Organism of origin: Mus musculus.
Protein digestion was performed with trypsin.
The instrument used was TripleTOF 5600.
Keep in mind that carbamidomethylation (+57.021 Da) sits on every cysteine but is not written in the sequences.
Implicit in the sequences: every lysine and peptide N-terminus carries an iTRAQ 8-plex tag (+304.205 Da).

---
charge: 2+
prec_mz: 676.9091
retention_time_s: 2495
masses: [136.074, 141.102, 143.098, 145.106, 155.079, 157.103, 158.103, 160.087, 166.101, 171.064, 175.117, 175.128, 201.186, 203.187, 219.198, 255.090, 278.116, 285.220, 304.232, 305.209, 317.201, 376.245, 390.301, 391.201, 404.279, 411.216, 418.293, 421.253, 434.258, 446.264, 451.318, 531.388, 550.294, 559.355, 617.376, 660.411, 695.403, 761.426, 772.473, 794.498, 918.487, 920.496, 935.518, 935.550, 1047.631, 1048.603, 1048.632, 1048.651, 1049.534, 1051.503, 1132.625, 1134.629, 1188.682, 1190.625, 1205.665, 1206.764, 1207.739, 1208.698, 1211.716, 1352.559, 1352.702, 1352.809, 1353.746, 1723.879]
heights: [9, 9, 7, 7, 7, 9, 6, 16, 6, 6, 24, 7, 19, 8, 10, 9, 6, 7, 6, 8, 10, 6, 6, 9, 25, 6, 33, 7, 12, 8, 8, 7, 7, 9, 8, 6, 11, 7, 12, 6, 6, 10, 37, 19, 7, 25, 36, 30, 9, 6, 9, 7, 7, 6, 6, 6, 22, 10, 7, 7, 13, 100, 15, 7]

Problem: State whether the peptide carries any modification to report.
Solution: Nope.

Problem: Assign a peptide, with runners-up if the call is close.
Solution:
- IYNVIGTIR, 0.99

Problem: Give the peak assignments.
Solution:
- 1352.81: p
- 935.52: y8
- 418.29: b1
- 1048.60: b7-17
- 175.12: y1
- 772.47: y7
- 695.40: b3
- 136.07: immonium Y
- 559.36: y5
- 305.21: whole tag
- 446.26: y4
- 1047.63: b7-18
- 390.30: a1
- 918.49: y8-17

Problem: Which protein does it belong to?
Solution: N-acetylated-alpha-linked acidic dipeptidase 2 (Naalad2, Q9CZR2), residues 345 to 353.

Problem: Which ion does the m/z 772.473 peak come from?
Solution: It is y7 at m/z 772.473: the last 7 residues (NVIGTIR), charge 1+.